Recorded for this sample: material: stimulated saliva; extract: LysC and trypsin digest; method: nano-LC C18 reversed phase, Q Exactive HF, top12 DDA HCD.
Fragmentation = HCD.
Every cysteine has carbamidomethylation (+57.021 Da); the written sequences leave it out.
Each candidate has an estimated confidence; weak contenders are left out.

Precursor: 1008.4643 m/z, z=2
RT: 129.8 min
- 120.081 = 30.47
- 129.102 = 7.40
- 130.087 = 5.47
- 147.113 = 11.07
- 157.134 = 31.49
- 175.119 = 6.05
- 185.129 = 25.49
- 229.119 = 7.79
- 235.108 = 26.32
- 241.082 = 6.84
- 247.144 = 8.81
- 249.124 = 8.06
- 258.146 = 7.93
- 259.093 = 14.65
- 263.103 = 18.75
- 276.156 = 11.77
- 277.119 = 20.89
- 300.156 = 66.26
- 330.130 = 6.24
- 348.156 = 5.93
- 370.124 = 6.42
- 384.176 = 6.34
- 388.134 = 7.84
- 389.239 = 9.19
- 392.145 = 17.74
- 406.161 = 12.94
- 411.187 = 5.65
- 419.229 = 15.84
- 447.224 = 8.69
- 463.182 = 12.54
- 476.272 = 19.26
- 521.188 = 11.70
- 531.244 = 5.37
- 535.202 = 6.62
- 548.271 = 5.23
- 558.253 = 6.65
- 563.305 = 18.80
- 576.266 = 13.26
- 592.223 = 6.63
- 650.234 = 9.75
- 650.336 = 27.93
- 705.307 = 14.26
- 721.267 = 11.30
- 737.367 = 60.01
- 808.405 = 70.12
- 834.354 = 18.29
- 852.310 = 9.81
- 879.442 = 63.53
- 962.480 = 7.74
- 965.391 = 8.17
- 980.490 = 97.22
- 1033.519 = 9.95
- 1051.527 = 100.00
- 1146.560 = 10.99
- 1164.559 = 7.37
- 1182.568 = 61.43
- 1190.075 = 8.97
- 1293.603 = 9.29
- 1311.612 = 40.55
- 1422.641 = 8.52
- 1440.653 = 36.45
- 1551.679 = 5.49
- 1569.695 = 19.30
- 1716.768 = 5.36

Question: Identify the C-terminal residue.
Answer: That is lysine (K).

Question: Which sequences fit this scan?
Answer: ALDFEQ[Deamidated]EMATAASSSSLEK
Confidence: 99%

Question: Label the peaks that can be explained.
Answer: 1051.527 y11 | 980.490 y10 | 808.405 y8 | 300.156 b3 | 879.442 y9 | 1182.568 y12 | 737.367 y7 | 1311.612 y13 | 1440.653 y14 | 157.134 a2 | 120.081 imm(F) | 650.336 y6 | 235.108 internal DF-CO | 185.129 b2 | 277.119 internal FE | 1569.695 y15 | 476.272 y4 | 563.305 y5 | 263.103 internal DF | 834.354 b7 | 392.145 internal DFE | 419.229 a4 | 259.093 internal EQ[Deamidated] | 705.307 b6 | 576.266 b5 | 406.161 internal FEQ[Deamidated] | 276.156 y2 | 521.188 internal DFEQ[Deamidated] | 147.113 y1 | 1033.519 y11-H2O | 1293.603 y13-H2O | 389.239 y3 | 447.224 b4 | 1422.641 y14-H2O | 965.391 b8 | 249.124 internal FE-CO | 258.146 y2-H2O | 388.134 internal EQ[Deamidated]E | 229.119 internal LD | 962.480 y10-H2O | 129.102 y1-H2O | 1164.559 y12-H2O | 241.082 internal EQ[Deamidated]-H2O | 558.253 b5-H2O | 535.202 internal FEQ[Deamidated]E | 370.124 internal EQ[Deamidated]E-H2O | 1551.679 y15-H2O | 130.087 y1-NH3 | 1716.768 y16 | 548.271 a5